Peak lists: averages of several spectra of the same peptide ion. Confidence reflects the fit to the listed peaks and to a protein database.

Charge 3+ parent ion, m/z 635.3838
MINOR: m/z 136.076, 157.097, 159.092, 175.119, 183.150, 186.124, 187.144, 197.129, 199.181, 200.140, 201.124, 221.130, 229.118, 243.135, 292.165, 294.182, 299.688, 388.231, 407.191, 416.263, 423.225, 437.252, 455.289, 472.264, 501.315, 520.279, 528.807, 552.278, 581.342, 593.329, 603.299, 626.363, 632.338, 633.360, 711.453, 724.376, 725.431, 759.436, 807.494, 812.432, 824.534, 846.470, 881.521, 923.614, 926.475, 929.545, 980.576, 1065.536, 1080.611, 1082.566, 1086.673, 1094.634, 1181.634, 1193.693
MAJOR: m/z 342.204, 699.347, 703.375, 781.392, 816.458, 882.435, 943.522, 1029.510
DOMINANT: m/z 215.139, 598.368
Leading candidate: YKDLIGKYVILPLVNR
Conf.: 99%
Modified residues: none; Chemical formula: C91H150N22O22; Calculated mass: 1903.1295 Da; Explained intensity: 30%; Source protein: Valine--tRNA ligase (valS, P07118); Organism: Escherichia coli; Order taken from the database: Y1-K2, G6-K7, V14-N15
Fragment matches: 136.076 is imm. Y | 175.119 is y1 | 292.165 is b2 | 299.688 is y5^2+ | 342.204 is internal DLI | 388.231 is y3 | 407.191 is b3 | 501.315 is y4 | 520.279 is b4 | 581.342 is y5-NH3 | 598.368 is y5 | 633.360 is b5 | 711.453 is y6 | 824.534 is y7 | 923.614 is y8 | 1080.611 is b9 | 1086.673 is y9 | 1193.693 is b10

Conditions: This sample is of Escherichia coli origin. Spectra were acquired by HCD fragmentation.